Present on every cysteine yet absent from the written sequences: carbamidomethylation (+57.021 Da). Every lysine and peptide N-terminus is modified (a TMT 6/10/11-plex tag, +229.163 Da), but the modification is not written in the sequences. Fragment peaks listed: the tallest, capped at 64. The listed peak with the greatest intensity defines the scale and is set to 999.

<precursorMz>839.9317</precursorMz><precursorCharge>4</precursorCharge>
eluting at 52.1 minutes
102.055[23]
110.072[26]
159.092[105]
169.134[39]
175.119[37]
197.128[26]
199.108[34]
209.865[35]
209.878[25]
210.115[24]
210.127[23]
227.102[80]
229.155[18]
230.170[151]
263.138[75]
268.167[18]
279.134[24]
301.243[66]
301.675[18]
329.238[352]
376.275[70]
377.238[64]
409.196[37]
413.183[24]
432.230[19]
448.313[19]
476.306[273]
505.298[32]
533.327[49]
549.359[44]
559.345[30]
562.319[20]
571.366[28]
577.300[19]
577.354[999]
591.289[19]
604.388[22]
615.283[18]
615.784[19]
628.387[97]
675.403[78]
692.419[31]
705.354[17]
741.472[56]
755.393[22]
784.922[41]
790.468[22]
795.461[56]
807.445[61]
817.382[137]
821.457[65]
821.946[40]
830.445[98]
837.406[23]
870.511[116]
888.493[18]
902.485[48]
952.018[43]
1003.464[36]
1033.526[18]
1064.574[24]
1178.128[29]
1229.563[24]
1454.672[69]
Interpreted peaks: 102.06 [Imm-E], 110.07 [Imm-H], 159.09 [Imm-W], 175.12 [y1], 230.17 [tag ion], 268.17 [internal PVA], 409.20 [y6^2+], 413.18 [internal PEW], 571.37 [b3], 591.29 [y4], 615.28 [y9^2+], 615.78 [y9^2+ 13C], 628.39 [b4], 741.47 [b5], 817.38 [y6], 870.51 [b6], 902.49 [b15^2+], 952.02 [b16^2+], 1003.46 [y7], 1064.57 [b19^2+], 1229.56 [y9], 1454.67 [y12]
Top candidate: EVLGIEPVACIQAGHVPGAPEWPEETWR (prob. 0.90)
Monoisotopic mass: 3355.6862 Da | Precursor mass error: +3.4 ppm | Share of listed intensity explained: 27% | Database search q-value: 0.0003 | From protein: tRNA pseudouridine synthase A (truA, A0A6P1ZJW7) | Species: Oceanidesulfovibrio marinus | Residues the ladder does not order: E1-L3, P7-H15, P17-A19, P20-E21, P23-E24, E25-W27

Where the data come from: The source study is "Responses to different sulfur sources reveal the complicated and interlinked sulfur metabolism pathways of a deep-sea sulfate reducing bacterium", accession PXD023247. This sample is of Oceanidesulfovibrio marinus origin. Sample details: run type: fraction series; strain: CS1; material: cells. Cleaved with trypsin. For these measurements the instrument was Q Exactive Plus and fragmentation was done by HCD.